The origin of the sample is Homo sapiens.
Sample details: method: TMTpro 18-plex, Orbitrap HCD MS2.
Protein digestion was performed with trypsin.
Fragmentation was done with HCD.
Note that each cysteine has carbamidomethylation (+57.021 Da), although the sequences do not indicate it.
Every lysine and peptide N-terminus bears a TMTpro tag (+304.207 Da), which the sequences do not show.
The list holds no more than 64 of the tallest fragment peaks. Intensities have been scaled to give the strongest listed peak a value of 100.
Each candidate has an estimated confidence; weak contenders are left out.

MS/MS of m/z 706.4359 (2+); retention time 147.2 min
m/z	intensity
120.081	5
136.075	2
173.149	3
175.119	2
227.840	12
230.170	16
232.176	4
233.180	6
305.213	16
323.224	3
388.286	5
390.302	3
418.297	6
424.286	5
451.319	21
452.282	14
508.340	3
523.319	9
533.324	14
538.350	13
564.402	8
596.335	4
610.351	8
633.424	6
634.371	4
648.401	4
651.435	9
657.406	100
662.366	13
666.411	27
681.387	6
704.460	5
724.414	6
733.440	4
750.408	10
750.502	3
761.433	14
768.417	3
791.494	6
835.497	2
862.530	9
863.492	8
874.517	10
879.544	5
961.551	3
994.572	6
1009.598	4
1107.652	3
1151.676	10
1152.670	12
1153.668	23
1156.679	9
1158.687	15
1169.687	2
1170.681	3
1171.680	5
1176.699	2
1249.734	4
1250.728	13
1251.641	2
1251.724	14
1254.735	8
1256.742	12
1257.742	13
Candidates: {"LDEVISK": "99%"}
PTMs: only the fixed ones; Elemental formula: C51[13C]14H112N10[15N]4O19; Monoisotopic mass: 1410.8579 Da; Precursor error: -0.5 ppm; Intensity explained: 25%; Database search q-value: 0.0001; Protein: Death domain-associated protein 6 (DAXX, Q9UER7)
Interpreted peaks: 451.319 [y1] | 538.350 [y2] | 651.435 [y3] | 750.502 [y4] | 879.544 [y5] | 994.572 [y6] | 418.297 [b1] | 533.324 [b2] | 662.366 [b3] | 761.433 [b4] | 874.517 [b5] | 961.551 [b6] | 633.424 [y3-H2O] | 390.302 [a1] | 634.371 [a3] | 733.440 [a4] | 305.213 [intact tag]